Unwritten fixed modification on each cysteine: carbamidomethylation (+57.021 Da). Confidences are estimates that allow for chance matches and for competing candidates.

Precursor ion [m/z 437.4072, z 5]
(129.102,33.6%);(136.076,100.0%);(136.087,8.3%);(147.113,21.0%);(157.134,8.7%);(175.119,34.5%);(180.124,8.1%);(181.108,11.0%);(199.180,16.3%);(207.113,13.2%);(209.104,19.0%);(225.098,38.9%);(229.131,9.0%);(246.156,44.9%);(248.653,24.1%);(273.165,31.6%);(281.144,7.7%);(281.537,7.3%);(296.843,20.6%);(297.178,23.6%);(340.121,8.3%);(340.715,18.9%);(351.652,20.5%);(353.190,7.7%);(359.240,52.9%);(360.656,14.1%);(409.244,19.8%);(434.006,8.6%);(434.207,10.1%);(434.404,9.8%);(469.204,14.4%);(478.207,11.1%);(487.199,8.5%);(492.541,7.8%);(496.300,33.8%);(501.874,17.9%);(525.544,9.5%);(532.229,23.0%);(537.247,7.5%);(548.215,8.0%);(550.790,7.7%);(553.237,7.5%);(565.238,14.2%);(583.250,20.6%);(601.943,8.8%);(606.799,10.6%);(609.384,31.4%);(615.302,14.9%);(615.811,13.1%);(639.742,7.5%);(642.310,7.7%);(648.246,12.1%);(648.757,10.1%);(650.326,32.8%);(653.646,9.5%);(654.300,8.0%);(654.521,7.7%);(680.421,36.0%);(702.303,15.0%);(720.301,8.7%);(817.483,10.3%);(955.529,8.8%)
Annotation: 136.076: Y immonium, 175.119: y(1), 180.124: y(3)++, 181.108: internal-AH-CO, 209.104: internal-AH, 225.098: b(2), 229.131: y(2)-NH3, 246.156: y(2), 248.653: y(4)++, 273.165: y(7)+++, 296.843: y(8)+++, 340.715: y(6)++, 351.652: b(7)-H2O++, 359.240: y(3), 360.656: b(7)++, 409.244: y(7)++, 434.006: precursor-NH3^5, 434.207: precursor-NH3^5 M+1, 434.404: precursor-NH3^5 M+2, 496.300: y(4), 501.874: b(14)+++, 525.544: b(15)+++, 550.790: y(10)++, 565.238: b(6)-H2O, 583.250: b(6), 606.799: y(11)-NH3++, 609.384: y(5), 615.302: y(11)++, 639.742: b(12)-NH3++, 642.310: y(12)-NH3++, 648.246: b(12)++, 653.646: y(18)+++, 680.421: y(6), 702.303: b(7)-H2O, 720.301: b(7), 817.483: y(7)
Ranking:
  HSGVSDHYAEN(-17.03)DAHALHLAR (0.70)
Observed mass: 2182.000 Da

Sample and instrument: The study's record names Legionella pneumophila subsp. pneumophila and Legionella pneumophila subsp. pneumophila str. Philadelphia 1. Sample details: strain: Philadelphia 1 (ATCC 33152); extract: StrepXT affinity purification, SDS-PAGE gel band. Proteolysis: trypsin. Source instrument: Orbitrap Exploris 240.